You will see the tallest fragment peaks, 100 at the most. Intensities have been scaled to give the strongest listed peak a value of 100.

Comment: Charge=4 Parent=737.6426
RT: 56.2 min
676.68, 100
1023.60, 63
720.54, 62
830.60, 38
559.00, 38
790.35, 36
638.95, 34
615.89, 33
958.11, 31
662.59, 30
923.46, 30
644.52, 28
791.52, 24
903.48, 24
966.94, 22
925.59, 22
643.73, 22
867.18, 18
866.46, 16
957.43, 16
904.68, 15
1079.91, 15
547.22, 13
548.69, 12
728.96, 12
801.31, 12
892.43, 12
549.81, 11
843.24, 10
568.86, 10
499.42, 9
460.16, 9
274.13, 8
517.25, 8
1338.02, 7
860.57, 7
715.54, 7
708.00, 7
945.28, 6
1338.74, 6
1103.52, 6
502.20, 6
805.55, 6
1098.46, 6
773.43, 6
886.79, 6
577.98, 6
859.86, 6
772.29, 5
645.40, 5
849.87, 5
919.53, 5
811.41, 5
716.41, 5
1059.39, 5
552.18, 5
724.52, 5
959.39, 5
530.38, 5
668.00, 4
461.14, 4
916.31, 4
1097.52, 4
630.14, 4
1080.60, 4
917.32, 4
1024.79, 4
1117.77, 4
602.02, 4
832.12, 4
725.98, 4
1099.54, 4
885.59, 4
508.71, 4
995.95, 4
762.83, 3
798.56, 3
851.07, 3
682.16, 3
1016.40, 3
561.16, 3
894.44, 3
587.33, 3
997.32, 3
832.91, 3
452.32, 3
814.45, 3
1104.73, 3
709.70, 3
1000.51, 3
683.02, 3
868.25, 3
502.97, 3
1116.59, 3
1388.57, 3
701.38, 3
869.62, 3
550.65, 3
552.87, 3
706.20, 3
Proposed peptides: {"(tmt)-RNDFQLIGIQD(-h2o)GYLSLLQDSGEVR": "strong, 85%"}
PTMs: a TMT 6/10/11-plex tag on the N-terminus and dehydration on D11
Formula: C127[13C]4H208N35[15N]O41
Mass error: +0.4 ppm
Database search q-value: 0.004
Taxon: Homo sapiens
Order taken from the database: R1-I7, G8-I9, Q10-Y13, G21-R24
Ion assignments: y4 at 460.16, y5 at 547.22, b7^2 at 559.00, b9^2 at 643.73, y6 at 662.59, y7 at 790.35, b13^2 at 866.46, y8 at 903.48, y8 iso1 at 904.68, b14^2 at 923.46, b15-H2O^2 at 957.43, b15^2 at 966.94, y9 at 1016.40, b17^2 at 1079.91, y10 at 1103.52, b7 at 1116.59

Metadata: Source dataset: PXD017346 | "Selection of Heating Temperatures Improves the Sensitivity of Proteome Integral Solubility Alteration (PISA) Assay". The sample material stems from Homo sapiens. Conditions of this sample: material: cell line lysate. Enzymatic digestion was performed using trypsin. Instrument: Orbitrap Fusion; fragmentation: CID. Expect fragment mass errors of up to 0.5 m/z.